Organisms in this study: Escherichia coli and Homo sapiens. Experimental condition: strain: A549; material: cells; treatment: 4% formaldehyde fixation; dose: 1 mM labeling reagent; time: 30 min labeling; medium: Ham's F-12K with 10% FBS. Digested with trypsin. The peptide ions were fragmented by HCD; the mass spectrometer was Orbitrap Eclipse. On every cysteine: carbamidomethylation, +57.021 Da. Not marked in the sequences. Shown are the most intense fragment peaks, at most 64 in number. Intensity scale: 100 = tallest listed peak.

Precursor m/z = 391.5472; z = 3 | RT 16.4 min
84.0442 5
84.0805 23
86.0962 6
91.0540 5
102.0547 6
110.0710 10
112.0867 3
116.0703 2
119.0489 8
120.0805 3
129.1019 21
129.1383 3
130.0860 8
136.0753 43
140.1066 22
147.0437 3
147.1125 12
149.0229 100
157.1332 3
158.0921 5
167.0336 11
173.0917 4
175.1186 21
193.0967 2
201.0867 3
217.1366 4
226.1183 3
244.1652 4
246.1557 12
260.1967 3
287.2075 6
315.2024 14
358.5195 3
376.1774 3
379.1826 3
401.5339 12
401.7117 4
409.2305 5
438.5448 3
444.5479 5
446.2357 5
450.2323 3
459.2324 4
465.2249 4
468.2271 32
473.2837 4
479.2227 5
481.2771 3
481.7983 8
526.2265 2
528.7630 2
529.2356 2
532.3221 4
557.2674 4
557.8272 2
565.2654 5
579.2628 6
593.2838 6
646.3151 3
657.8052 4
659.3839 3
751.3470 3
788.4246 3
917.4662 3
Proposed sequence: AIAKAVEDEAR (prob. 60%)
Neutral mass: 1171.620 Da
Interpreted peaks:
  84.0805 imm K-NH3
  175.1186 y1
  246.1557 y2
  102.0547 imm E
  86.0962 imm L/I
  158.0921 y1-NH3
  84.0442 imm E-H2O
  459.2324 y8++
  112.0867 imm R-NH3
  450.2323 y8-H2O++
  917.4662 y8
  157.1332 a2